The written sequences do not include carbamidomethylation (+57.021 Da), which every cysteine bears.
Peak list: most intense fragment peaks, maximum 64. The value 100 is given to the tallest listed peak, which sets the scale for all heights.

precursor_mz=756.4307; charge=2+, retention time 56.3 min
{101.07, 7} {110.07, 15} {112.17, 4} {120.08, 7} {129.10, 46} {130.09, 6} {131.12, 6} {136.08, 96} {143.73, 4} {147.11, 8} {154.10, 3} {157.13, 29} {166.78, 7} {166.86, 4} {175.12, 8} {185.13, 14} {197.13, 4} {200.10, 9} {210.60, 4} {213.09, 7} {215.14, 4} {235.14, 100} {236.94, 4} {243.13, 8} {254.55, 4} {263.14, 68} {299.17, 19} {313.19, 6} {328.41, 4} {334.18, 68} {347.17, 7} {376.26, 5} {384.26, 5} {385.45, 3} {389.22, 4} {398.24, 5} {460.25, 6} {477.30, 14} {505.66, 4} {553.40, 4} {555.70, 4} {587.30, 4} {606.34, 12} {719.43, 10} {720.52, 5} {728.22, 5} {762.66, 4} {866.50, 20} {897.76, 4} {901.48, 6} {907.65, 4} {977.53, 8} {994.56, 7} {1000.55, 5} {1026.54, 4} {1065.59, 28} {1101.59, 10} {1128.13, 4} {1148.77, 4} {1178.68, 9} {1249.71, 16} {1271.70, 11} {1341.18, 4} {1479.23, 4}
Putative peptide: YVAIAQFIETTKK - 0.99
Mods: none
Molecular formula: C71H114N16O20
Calculated mass: 1510.8395 Da
Precursor mass error: +4.8 ppm
Backbone bonds with an ion: 10 of 12
Source protein: Tyrosine-protein phosphatase non-receptor type 6 (PTPN6, P29350)
Residues: 509-521
Species: Homo sapiens
Precursor neutral mass: 1510.847 Da
Order not shown by the fragments: Y1-V2, T11-K12
Marked peaks:
{101.07, 7}[immonium Q] {110.07, 15}[?] {112.17, 4}[?] {120.08, 7}[immonium F] {129.10, 46}[y1-H2O] {130.09, 6}[y1-NH3] {131.12, 6}[?] {136.08, 96}[immonium Y] {143.73, 4}[?] {147.11, 8}[y1] {154.10, 3}[?] {157.13, 29}[internal AI-CO] {166.78, 7}[?] {166.86, 4}[?] {175.12, 8}[?] {185.13, 14}[internal AI] {197.13, 4}[?] {200.10, 9}[internal AQ] {210.60, 4}[?] {213.09, 7}[?] {215.14, 4}[internal IE-CO] {235.14, 100}[a2] {236.94, 4}[?] {243.13, 8}[internal IE] {254.55, 4}[?] {263.14, 68}[b2] {299.17, 19}[?] {313.19, 6}[internal IAQ] {328.41, 4}[?] {334.18, 68}[b3] {347.17, 7}[internal AQF] {376.26, 5}[y3] {384.26, 5}[?] {385.45, 3}[?] {389.22, 4}[internal QFI] {398.24, 5}[?] {460.25, 6}[internal IAQF] {477.30, 14}[y4] {505.66, 4}[?] {553.40, 4}[?] {555.70, 4}[?] {587.30, 4}[?] {606.34, 12}[y5] {719.43, 10}[y6] {720.52, 5}[?] {728.22, 5}[?] {762.66, 4}[?] {866.50, 20}[y7] {897.76, 4}[?] {901.48, 6}[?] {907.65, 4}[?] {977.53, 8}[y8-NH3] {994.56, 7}[y8] {1000.55, 5}[?] {1026.54, 4}[?] {1065.59, 28}[y9] {1101.59, 10}[?] {1128.13, 4}[?] {1148.77, 4}[?] {1178.68, 9}[y10] {1249.71, 16}[y11] {1271.70, 11}[?] {1341.18, 4}[?] {1479.23, 4}[?]

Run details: The sample analysed here came from Homo sapiens. Sample details: clinical group: histologically normal; time: adult; material: CD8+ T cells; extract: basic reversed-phase peptide fractionation; method: basic reversed-phase fractionation, LTQ Orbitrap Velos; fraction: 23. Fragmentation technique: HCD.